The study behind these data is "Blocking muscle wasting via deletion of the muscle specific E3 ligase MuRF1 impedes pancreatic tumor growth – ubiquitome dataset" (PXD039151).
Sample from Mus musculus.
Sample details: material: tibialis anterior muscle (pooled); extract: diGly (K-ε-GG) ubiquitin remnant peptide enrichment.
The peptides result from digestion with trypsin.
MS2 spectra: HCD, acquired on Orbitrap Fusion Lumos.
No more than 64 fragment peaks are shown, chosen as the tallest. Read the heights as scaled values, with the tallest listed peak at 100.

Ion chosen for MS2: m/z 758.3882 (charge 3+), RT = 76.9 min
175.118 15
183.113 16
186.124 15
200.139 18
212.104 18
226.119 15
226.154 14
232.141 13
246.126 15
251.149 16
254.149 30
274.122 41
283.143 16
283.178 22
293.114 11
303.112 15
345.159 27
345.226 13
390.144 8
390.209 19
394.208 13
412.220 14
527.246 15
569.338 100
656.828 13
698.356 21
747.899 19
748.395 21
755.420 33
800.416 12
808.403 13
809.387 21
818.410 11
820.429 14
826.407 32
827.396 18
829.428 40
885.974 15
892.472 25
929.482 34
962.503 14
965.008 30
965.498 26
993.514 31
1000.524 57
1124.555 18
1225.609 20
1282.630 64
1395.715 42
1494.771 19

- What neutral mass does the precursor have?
  That works out to 2272.143 Da: (m/z − 1.00728) × 3.

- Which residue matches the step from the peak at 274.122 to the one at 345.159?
  A residue mass of 71.037, that of alanine (A), matches the observed gap of 71.037.

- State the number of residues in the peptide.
  Residues: 20.

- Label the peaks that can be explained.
  y1+ 175.118
y5+ 569.338
y6+ 755.420
y7+ 892.472
y8+ 993.514
y9+ 1124.555
y10+ 1225.609
y11+ 1282.630
y12+ 1395.715
y12++ 698.356
y13+ 1494.771
y13++ 747.899
y14++ 829.428
y15++ 885.974
y16++ 929.482
y17++ 965.008
y18++ 1000.524
b2+ 274.122
b3+ 345.159
y14-H2O++ 820.429
a2+ 246.126
internal-C(+57.02)AA 303.112
internal-C(+57.02)AAS 390.144
y13++ iso1 748.395

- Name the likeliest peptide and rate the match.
  LC(+57.02)AASLYVLGTMTHWPPTVR
Confidence: 99%
Next best: nothing close

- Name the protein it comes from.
  Mitochondrial fission process protein 1 (Mtfp1, Q9CRB8), residues 103 to 122.